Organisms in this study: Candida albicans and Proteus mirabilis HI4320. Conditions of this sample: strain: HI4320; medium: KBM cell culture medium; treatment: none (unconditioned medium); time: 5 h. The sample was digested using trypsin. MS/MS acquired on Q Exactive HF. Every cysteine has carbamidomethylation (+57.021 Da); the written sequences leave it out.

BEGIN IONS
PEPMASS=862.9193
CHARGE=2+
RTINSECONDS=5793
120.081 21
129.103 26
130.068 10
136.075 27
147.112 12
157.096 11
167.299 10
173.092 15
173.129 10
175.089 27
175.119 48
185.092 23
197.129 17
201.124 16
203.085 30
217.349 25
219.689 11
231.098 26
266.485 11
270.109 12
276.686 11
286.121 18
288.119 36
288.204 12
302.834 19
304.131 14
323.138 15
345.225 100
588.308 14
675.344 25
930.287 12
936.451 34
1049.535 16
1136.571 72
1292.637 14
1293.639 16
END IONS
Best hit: MATEGVSINFSQDGIR
Assignment confidence: very strong
Alternatives: none close
Modifications: none
Theoretical neutral mass: 1723.8199 Da
Cleavages seen: 10 of 15
Precursor neutral mass: 1723.824 Da
Peak annotations: 175.12 -> y1 | 288.20 -> y2 | 345.23 -> y3 | 588.31 -> y5 | 675.34 -> y6 | 936.45 -> y8 | 1049.54 -> y9 | 1136.57 -> y10 | 203.09 -> b2 | 304.13 -> b3 | 286.12 -> b3-H2O | 175.09 -> a2 | 129.10 -> int GV-CO | 157.10 -> int GV | 173.09 -> int AT | 173.13 -> int SI-CO | 201.12 -> int SI | 231.10 -> int TE | 270.11 -> int TEG-H2O | 288.12 -> int TEG | 120.08 -> immonium F